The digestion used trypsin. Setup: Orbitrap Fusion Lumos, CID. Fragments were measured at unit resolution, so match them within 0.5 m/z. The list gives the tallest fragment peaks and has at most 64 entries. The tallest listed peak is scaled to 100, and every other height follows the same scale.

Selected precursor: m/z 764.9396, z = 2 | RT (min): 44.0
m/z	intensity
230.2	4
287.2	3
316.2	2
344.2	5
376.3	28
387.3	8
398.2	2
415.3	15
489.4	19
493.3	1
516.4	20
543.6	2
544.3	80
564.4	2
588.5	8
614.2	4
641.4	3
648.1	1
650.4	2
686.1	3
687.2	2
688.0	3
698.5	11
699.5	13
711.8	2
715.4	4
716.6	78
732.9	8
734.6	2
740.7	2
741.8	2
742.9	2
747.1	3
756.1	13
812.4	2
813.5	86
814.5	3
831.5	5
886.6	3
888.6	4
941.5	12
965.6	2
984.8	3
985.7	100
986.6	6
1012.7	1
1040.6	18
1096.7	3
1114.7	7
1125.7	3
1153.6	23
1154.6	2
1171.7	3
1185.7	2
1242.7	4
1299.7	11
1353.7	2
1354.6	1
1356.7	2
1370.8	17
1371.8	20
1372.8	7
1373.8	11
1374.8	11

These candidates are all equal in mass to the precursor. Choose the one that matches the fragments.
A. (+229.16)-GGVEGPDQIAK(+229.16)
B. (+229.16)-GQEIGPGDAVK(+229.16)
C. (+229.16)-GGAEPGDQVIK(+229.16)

Pick C, (+229.16)-GGAEPGDQVIK(+229.16).

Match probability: 0.99
Ion assignments: 985.7 [y_7], 813.5 [b_7], 544.3 [b_4], 716.6 [y_4], 376.3 [y_1], 1153.6 [b_10], 516.4 [a_4], 489.4 [y_2], 1040.6 [b_9], 415.3 [b_3], 756.1 [p-H2O^2], 699.5 [y_4-NH3], 941.5 [b_8], 698.5 [b_6 or y_4-H2O], 387.3 [a_3], 588.5 [y_3], 1114.7 [y_8], 986.6 [y_7 13C], 344.2 [b_2], 831.5 [y_5], 1242.7 [y_10], 888.6 [y_6], 287.2 [b_1], 1125.7 [a_10], 1096.7 [y_8-H2O], 641.4 [b_5], 1185.7 [y_9], 1154.6 [b_10 13C], 316.2 [a_2]